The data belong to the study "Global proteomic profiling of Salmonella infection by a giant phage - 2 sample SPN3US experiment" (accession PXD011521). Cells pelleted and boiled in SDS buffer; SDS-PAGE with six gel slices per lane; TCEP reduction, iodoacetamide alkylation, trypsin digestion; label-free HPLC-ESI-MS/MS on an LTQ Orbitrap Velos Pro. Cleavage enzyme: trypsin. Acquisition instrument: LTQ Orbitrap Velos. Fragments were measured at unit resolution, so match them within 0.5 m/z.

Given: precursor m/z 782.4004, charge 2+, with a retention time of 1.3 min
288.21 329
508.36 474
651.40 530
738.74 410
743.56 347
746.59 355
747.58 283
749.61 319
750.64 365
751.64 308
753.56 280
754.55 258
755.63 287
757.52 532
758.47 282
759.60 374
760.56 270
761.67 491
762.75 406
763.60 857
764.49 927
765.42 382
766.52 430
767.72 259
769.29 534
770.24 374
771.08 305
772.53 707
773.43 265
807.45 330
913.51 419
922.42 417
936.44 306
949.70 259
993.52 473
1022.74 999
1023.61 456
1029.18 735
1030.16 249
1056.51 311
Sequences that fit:
- GATVELADGVE(me)GYLR [0.90]
PTMs: methylation on E11
Elemental formula: C68H110N18O24
Monoisotopic mass: 1562.7940 Da
Precursor error: -5.0 ppm
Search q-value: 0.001
Marked peaks: y(2) = 288.21, y(4) = 508.36, y(5) = 651.40, b(8) = 757.52, b(8)+i = 758.47, y(7) = 807.45, b(10) = 913.51, y(8) = 922.42, y(9) = 993.52, b(11) = 1056.51